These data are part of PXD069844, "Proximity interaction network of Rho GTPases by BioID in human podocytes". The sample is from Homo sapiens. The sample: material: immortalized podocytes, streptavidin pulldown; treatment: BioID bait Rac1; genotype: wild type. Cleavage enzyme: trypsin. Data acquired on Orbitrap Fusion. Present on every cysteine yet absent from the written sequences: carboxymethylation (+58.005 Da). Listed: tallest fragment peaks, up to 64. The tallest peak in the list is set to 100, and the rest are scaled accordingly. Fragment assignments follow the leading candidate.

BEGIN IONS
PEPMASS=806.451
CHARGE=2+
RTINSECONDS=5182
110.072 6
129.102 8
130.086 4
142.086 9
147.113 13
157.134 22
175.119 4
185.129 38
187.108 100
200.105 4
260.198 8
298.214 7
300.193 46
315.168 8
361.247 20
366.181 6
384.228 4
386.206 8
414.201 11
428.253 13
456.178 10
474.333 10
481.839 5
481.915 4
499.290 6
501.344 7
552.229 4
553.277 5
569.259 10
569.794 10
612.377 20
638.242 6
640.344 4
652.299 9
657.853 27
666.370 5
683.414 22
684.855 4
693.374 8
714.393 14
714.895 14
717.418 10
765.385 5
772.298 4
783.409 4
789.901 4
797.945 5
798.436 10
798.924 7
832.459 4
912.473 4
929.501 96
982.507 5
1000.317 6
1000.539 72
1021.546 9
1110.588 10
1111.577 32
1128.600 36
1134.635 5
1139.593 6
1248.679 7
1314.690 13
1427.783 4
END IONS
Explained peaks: 147.113 (y1 +K), 260.198 (y2 +L), 1000.539 (y9), 1314.690 (y12 +EKG), 657.853 (y12^2), 1427.783 (y13 +I), 714.393 (y13^2), 185.129 (b2 +LA), 298.214 (b3 +I), 612.377 (b6 +EKG), 129.102 (y1-H2O), 130.086 (y1-NH3), 428.253 (y4-H2O), 157.134 (a2), 797.945 (p-NH3^2), 315.168 (EKG internal), 714.895 (y13^2 M+1)
ID: LAIEKGEQPISADLK
ID confidence: 0.90
Competing matches: none found
Chemical formula: C71H122N18O24
Bonds covered: 5 of 14
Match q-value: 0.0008
Protein match: Son of sevenless homolog 2 (SOS2, Q07890)
Measured neutral mass: 1610.887 Da